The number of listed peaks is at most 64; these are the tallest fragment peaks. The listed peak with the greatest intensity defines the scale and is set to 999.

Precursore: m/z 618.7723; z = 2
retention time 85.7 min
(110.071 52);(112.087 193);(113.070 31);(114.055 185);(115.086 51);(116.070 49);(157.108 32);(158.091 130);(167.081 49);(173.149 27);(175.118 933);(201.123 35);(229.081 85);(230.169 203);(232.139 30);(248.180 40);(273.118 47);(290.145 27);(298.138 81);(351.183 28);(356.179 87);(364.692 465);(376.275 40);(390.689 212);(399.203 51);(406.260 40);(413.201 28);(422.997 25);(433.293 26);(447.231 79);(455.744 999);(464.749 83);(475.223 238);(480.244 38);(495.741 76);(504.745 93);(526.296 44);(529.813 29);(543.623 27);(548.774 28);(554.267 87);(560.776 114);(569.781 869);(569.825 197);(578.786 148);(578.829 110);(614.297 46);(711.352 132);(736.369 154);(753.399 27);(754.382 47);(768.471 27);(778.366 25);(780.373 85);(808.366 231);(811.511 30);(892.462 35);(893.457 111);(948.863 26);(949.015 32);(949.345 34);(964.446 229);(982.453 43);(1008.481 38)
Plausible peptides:
- [Acetyl]-ADLS[Phospho]PRGQDR, firm
Mods: acetylation on the N-terminus and phosphorylation on S4
Share of listed intensity explained: 61%
Bonds covered: 6 of 9
From protein: Uncharacterized protein (CHLRE_09g387912v5, A0A2K3DDV8)
Neutral mass: 1235.530 Da
Residues the ladder does not order: L3-S4, P5-R6, G7-Q8
Matched peaks:
ion	m/z
imm R-NH3	112.087
b1	114.055
y1-H2O	157.108
y1-NH3	158.091
y1	175.118
b2	229.081
y2-NH3	273.118
y2	290.145
y6-NH3++	356.179
y6++	364.692
y7-H3PO4++	399.203
y8-H3PO4++	455.744
y4	475.223
internal-PRGQD	554.267
precursor-H3PO4++	569.781
y5-NH3	614.297
y6-NH3	711.352
b9-H3PO4	964.446

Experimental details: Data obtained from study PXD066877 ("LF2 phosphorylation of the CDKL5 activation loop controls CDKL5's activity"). The sample originates from Chlamydomonas reinhardtii. The sample: method: TMT 6-plex, Q Exactive Plus. Digestion of the proteins employed trypsin. Dissociation method: HCD.